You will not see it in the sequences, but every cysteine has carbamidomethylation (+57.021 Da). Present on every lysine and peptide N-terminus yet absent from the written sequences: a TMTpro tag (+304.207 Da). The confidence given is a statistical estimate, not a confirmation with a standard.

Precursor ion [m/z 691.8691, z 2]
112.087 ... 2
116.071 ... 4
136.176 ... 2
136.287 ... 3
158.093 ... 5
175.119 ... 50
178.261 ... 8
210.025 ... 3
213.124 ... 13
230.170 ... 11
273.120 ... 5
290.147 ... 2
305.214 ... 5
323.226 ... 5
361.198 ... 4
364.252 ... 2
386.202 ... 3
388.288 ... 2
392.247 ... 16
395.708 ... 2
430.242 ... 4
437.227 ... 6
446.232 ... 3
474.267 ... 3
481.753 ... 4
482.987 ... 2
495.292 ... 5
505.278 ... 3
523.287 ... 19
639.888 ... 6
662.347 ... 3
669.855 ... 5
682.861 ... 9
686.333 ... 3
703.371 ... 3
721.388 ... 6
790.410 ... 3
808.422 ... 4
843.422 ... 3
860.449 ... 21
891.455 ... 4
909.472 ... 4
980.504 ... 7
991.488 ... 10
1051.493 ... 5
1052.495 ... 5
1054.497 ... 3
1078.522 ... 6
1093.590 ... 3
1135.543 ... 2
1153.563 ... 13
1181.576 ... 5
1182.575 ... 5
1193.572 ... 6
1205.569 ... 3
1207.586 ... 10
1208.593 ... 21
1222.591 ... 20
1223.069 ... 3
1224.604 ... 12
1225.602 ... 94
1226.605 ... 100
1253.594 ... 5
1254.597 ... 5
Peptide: SMPTSTALDR (99%)
Chemical formula: C51[13C]7H100N14[15N]2O20S | Bond coverage: 8 of 9 | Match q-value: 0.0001 | Taxon: Mus musculus
What each peak is: y1 at 175.119; y2 at 290.147; y4 at 474.267; y6 at 662.347; y8 at 860.449; y9 at 991.488; b1 at 392.247; b2 at 523.287; b4 at 721.388; b5 at 808.422; b6 at 909.472; b7 at 980.504; b8 at 1093.590; y1-NH3 at 158.093; y2-NH3 at 273.120; y3-NH3 at 386.202; y8-NH3 at 843.422; b2-H2O at 505.278; b4-H2O at 703.371; b5-H2O at 790.410; b6-H2O at 891.455; a1 at 364.252; a2 at 495.292; precursor-H2O++ at 682.861; immonium R-NH3 at 112.087; tag ion at 305.214

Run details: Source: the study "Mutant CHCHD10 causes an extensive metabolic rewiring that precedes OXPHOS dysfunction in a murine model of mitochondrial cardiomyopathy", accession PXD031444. Organism: Mus musculus. Digestion protease: trypsin. Setup: Orbitrap Fusion Lumos, HCD.